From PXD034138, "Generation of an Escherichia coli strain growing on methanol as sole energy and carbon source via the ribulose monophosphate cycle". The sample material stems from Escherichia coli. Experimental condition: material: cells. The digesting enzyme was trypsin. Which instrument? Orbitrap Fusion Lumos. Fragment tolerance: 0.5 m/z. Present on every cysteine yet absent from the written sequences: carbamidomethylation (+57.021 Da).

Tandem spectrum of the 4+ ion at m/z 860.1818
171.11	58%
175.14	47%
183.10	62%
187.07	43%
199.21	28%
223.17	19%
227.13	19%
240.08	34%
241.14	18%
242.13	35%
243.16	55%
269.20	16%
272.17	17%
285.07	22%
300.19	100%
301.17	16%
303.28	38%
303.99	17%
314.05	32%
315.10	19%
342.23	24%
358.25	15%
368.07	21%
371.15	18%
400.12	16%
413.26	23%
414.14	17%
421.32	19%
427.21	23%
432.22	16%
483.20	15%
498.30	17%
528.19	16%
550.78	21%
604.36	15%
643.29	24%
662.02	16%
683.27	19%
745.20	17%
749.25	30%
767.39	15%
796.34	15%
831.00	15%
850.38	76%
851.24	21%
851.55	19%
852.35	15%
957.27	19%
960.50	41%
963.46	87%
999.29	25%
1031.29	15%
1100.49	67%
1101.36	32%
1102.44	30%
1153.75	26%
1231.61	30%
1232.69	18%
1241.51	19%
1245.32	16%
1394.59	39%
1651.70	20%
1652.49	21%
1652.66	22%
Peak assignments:
175.14,y(1) +R
303.28,y(2) +K
432.22,y(3) +E
749.25,y(6) +STE
850.38,y(7) +T
963.46,y(8) +I
1100.49,y(9) +H
550.78,y(9)++
1231.61,y(10) +M
1394.59,y(11) +Y
1651.70,y(14) +GAE
171.11,b(2) +LG
300.19,b(3) +E
413.26,b(4) +L
272.17,a(3)
498.30,a(5)
851.24,y(7) iso1
1101.36,y(9) iso1
1232.69,y(10) iso1
Potential peptides:
1. LGELLEALKQTYCGPIGAEYMHITSTEEKR: 0.90
Share of listed intensity explained: 43% | Source protein: 2-oxoglutarate dehydrogenase E1 component (sucA, P0AFG5) | Measured neutral mass: 3436.698 Da | Residues the ladder does not order: L1-G2, L5-I16, G17-E19, S25-E27